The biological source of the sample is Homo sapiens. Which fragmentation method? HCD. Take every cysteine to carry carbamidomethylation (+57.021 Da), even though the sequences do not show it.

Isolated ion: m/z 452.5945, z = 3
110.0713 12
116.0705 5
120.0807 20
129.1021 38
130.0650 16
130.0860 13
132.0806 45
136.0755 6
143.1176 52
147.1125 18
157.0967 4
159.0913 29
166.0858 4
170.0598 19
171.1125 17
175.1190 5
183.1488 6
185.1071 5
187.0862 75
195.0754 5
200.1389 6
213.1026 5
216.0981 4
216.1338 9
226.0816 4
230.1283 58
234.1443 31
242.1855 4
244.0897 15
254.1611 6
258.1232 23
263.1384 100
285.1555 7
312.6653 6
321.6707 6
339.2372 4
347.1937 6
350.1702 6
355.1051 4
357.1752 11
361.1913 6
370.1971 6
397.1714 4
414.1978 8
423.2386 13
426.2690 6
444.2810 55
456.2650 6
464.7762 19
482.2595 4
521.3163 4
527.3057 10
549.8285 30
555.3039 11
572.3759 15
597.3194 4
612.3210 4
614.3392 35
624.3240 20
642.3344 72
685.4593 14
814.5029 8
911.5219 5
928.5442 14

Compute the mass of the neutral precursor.
1354.762 Da, calculated as (m/z − 1.00728) × 3.

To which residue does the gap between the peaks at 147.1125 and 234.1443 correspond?
A difference of 87.0318 is observed; it matches serine (S), residue mass 87.0320.

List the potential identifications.
1) AWGLNELKPISK, 99%

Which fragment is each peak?
a2 = 230.1283; y4 = 444.2810; y1-H2O = 129.1021; y2 = 234.1443; y10^2+ = 549.8285; immonium W = 159.0913; b2 = 258.1232; y8^2+ = 464.7762; y1 = 147.1125; y5 = 572.3759; y8 = 928.5442; y6 = 685.4593; y1-NH3 = 130.0860; internal LNE = 357.1752; y2-H2O = 216.1338; internal GLNE = 414.1978; y7 = 814.5029; internal GLN = 285.1555; y4-H2O = 426.2690; y8-NH3^2+ = 456.2650; y8-NH3 = 911.5219; y9^2+ = 521.3163; internal LKP = 339.2372

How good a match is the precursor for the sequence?
The m/z calculates to 452.5942, so the error is +0.6 ppm.